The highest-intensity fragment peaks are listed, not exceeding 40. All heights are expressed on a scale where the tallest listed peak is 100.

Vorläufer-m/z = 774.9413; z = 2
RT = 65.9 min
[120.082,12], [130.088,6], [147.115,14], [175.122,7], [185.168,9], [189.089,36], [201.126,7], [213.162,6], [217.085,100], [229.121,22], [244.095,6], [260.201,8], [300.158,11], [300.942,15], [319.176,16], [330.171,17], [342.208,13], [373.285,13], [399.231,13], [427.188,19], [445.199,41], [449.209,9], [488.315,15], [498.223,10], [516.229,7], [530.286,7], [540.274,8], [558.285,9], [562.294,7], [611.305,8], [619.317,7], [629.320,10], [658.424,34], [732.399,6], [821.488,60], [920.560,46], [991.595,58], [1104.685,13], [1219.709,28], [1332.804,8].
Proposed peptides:
1. SEIDLAVYGLDLLK, 99%
Modifications: none
Matched intensity: 84%
Cleavages seen: 11 of 13
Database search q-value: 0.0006
Protein: Probable manganese-dependent inorganic pyrophosphatase (ppaC, A0AAW9JYZ6)
Protein positions: 173-186
Interpreted peaks: b2 (217.085), y7 (821.488), y9 (991.595), y8 (920.560), b4 (445.199), a2 (189.089), y6 (658.424), y11 (1219.709), ID internal (229.121), b4-18 (427.188), b3 (330.171), y4 (488.315), y1 (147.115), y3 (373.285), y10 (1104.685), DLAV internal (399.231), IDL internal (342.208), DLA internal (300.158), b6 (629.320), YGLD internal (449.209), b5 (558.285), y12 (1332.804), y2 (260.201), b5-18 (540.274), ID-28 internal (201.126), a5 (530.286), y1-17 (130.088)

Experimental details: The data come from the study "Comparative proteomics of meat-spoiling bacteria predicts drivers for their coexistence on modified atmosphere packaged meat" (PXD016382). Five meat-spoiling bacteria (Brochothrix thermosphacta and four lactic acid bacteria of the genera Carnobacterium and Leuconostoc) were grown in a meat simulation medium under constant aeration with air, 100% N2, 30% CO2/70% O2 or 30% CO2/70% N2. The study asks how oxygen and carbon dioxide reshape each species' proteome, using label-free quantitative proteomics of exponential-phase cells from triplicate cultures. Sample conditions: material: bacterial cells; medium: meat simulation medium; time: exponential growth phase. For digestion, trypsin was used. Acquisition details: instrument Q Exactive HF-X, fragmentation HCD.